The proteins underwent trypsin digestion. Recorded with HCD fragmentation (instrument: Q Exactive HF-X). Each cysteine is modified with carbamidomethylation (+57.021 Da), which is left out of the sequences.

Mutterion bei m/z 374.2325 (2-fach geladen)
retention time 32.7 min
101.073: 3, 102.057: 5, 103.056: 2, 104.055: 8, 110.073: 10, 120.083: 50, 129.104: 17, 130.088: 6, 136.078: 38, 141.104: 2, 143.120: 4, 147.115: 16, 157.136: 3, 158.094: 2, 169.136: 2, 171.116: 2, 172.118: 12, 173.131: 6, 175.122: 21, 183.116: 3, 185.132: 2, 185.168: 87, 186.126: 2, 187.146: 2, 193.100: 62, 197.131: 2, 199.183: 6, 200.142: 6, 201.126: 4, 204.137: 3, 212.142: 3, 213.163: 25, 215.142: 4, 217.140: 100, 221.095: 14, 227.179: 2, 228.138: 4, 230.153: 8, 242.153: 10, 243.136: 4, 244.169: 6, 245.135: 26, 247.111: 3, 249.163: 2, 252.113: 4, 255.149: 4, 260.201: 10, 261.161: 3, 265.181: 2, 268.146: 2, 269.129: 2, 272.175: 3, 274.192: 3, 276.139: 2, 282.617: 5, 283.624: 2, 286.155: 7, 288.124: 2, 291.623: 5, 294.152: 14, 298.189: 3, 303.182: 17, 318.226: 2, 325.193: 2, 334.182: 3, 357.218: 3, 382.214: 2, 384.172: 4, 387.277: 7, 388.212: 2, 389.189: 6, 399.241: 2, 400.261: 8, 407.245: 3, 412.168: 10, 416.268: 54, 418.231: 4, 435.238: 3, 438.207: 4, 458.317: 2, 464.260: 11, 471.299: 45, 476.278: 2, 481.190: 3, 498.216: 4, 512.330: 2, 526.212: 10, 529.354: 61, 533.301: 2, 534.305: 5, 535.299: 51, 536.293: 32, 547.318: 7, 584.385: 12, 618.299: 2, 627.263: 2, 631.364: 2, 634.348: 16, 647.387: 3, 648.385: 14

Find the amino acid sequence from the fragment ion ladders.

For the precursor at m/z 374.2325 in charge state 2+, the neutral mass is 746.450 Da.

With water plus a proton (19.018) as the starting point, the y ladder from the C-terminus reads:
y1 147.115: +128.097 = K
y2 294.152: +147.037 = M(+15.99)
y4 464.260: +170.108 = a gap that could be A + V, or G + L/I
y5 535.299: +71.039 = A
y6 648.385: +113.086 = L/I
Step from the last y ion to MH+: 99.07 = V

Combined: VLA[170.108]M(ox)K. These steps give only the mass of each gap. L stands for leucine or isoleucine, which have the same mass.

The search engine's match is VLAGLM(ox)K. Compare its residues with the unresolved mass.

GL weighs 170.106, for the gap of 170.108.
The peptide's calculated mass is 746.436 Da.

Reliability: 98%
Annotated peaks:
immonium M 104.06
y(1)-H2O 129.10
y(1)-NH3 130.09
y(1) 147.12
a(2) 185.17
b(2) 213.16
y(2)-CH4SO 230.15
internal LAG 242.15
y(2) 294.15
internal AGLM(ox) 389.19
y(4)-CH4SO 400.26
y(4) 464.26
y(5)-CH4SO 471.30
y(5) 535.30
y(6)-CH4SO 584.39
y(6)-NH3 631.36
y(6) 648.39